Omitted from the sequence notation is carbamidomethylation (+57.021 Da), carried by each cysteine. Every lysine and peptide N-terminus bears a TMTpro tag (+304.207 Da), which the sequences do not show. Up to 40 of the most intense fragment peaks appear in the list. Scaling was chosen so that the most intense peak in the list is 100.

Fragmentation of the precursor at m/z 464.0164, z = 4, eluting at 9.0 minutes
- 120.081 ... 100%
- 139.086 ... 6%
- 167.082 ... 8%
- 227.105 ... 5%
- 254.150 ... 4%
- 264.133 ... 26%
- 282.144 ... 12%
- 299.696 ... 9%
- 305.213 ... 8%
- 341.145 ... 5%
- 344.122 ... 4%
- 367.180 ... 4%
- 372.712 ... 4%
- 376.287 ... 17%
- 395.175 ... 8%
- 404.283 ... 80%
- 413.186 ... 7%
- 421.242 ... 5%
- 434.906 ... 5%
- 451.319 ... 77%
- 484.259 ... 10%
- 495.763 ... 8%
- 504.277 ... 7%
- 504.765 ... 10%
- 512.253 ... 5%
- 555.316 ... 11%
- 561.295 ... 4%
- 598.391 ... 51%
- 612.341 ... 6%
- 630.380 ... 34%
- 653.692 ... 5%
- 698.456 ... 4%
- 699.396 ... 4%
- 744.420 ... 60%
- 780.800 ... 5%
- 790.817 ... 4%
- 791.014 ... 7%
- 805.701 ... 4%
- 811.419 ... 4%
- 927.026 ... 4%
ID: VPENPPSMVFK, confident, 99%
Molecular formula: C73[13C]14H139N15[15N]4O22S
Mass error: -2.6 ppm
Source protein: Transgelin (TAGLN, Q01995)
Residues: 79-89
Organism: Homo sapiens
Observed mass: 1852.036 Da
Matched peaks: 120.08 [F immonium] | 227.11 [PE internal] | 264.13 [PPS-H2O internal] | 282.14 [PPS internal] | 299.70 [y2++] | 305.21 [tag ion] | 341.15 [PEN internal] | 376.29 [a1] | 404.28 [b1] | 413.19 [PPSM internal] | 451.32 [y1] | 512.25 [PPSMV internal] | 555.32 [y7++] | 598.39 [y2] | 612.34 [y8++] | 630.38 [b3] | 744.42 [b4] | 927.03 [precursor++]

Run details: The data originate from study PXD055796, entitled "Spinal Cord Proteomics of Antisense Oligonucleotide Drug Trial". Source organism: Homo sapiens. Sample conditions: run type: fraction series; material: spinal cord tissue; extract: high-pH reversed-phase peptide fraction; fraction: 06. Proteins were digested with trypsin. Which instrument and fragmentation? Orbitrap Astral and HCD.